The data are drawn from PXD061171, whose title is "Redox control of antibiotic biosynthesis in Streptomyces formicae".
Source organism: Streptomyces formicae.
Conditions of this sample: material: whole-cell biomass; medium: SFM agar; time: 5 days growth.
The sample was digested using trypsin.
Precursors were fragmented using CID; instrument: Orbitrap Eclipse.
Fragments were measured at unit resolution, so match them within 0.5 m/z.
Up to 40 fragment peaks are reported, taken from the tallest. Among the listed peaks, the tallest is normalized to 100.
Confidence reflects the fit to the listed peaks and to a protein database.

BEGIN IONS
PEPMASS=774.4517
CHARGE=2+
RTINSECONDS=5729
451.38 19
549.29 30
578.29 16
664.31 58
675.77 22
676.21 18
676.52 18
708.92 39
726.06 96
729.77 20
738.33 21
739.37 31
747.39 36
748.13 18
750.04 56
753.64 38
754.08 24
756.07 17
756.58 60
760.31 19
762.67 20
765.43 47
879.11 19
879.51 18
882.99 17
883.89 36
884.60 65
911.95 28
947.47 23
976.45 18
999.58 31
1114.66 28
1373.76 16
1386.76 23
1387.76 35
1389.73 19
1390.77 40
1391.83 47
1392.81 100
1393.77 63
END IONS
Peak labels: y(8) (884.60); y(9) +D (999.58); y(10) +D (1114.66); b(2) +[TMTpro]-ED (549.29); b(3) +D (664.31); b(6) +IAV (947.47); b(10) (1373.76); parent-H2O 2+ (765.43)
Suggested sequence: [TMTpro]-EDDIAVLLLSR
Certainty: 99%
Chemical formula: C62[13C]7H119N15[15N]2O22
Monoisotopic mass: 1546.8891 Da
Explained intensity: 22%
Measured neutral mass: 1546.889 Da
Residues whose order the peaks leave open: I4-V6, L7-S10